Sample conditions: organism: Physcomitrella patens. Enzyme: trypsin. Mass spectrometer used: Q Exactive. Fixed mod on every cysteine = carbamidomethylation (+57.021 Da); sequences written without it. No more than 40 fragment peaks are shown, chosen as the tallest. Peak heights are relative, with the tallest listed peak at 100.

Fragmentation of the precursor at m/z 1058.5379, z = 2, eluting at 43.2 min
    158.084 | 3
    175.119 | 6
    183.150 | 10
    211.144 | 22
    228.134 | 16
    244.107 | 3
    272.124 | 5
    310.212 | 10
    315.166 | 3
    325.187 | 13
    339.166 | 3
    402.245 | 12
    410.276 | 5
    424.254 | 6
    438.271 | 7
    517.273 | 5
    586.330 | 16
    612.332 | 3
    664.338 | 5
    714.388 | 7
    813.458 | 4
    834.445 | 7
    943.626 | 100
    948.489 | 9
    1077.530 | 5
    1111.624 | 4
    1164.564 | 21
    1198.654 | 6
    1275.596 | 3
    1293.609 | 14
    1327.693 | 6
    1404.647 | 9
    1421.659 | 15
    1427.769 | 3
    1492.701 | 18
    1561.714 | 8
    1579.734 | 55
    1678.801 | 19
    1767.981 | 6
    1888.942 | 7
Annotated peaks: 175.119 y(1), 402.245 y(3), 517.273 y(4), 664.338 y(5), 834.445 y(7), 948.489 y(8), 1077.530 y(9), 1164.564 y(10), 1293.609 y(11), 1421.659 y(12), 1492.701 y(13), 1579.734 y(14), 1678.801 y(15), 1888.942 y(17), 228.134 b(2), 325.187 b(3), 438.271 b(4), 1275.596 y(11)-H2O, 1404.647 y(12)-NH3, 1561.714 y(14)-H2O, 410.276 a(4), 183.150 internal-PL-CO, 211.144 internal-PL, 310.212 internal-PLV, 424.254 internal-NPLV
Possible peptides:
  INPLVSAQESENGLFDNLR (firm, 99%)
Elemental formula: C91H146N26O32
Share of listed intensity explained: 64%
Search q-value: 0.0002
Protein match: GS catalytic domain-containing protein (LOC112282347, A0A2K1LAP0)
Location: 188-206
Measured neutral mass: 2115.061 Da
Order taken from the database: I1-N2, G13-L14, N17-L18